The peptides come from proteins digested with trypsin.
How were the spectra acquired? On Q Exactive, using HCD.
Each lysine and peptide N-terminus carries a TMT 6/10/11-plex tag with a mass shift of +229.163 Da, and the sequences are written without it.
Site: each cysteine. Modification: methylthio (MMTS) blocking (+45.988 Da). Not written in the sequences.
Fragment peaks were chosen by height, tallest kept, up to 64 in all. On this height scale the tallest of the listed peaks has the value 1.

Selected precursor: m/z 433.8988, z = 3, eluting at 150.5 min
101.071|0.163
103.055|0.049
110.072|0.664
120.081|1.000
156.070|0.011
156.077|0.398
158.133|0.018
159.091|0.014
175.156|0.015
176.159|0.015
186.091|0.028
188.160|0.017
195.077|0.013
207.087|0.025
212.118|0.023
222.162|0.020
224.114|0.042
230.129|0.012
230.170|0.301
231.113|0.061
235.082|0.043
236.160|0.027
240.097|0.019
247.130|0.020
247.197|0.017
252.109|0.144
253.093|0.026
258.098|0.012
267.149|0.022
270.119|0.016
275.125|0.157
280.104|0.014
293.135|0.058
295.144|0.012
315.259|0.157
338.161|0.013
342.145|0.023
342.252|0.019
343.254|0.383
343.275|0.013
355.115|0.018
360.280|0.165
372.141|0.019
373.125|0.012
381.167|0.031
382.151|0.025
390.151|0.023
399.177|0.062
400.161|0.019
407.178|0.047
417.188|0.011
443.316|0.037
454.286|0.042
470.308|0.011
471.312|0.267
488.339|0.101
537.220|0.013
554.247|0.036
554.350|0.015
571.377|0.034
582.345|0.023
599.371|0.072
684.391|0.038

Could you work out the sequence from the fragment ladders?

The precursor at m/z 433.8988, charge 3+, has a neutral mass of 1298.675 Da.

Reading from the C-terminal end, the y series starts at water plus a proton (19.018):
y1 156.077: +137.059 = H
y2 293.135: +137.058 = H
y3 407.178: +114.043 = N
y4 554.247: +147.069 = F
Interval from the last y ion to the full peptide (MH+): 745.43 = an open gap

Reading the b ions from the N-terminus, with a proton (1.007) as the start:
b1 343.254: +342.247 = L/I with the terminal +229.16
b2 471.312: +128.058 = Q
b3 599.371: +128.059 = Q

From b 599.371, y 554.247 and the neutral mass: 147.07 = F

Sequence matched: LQQFFNHH (theoretical mass 1298.672 Da). The mass differences alone cannot distinguish L from I.

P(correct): 0.99
Annotated peaks:
101.07: immonium Q
110.07: immonium H
120.08: immonium F
156.08: y1
224.11: NH-CO internal
230.17: cleaved tag
252.11: NH internal
267.15: FF-CO internal
275.13: y2-H2O
293.14: y2
295.14: FF internal
315.26: a1
343.25: b1
390.15: y3-NH3
399.18: FNH internal
407.18: y3
443.32: a2
454.29: b2-NH3
471.31: b2
537.22: y4-NH3
554.25: y4
571.38: a3
582.35: b3-NH3
599.37: b3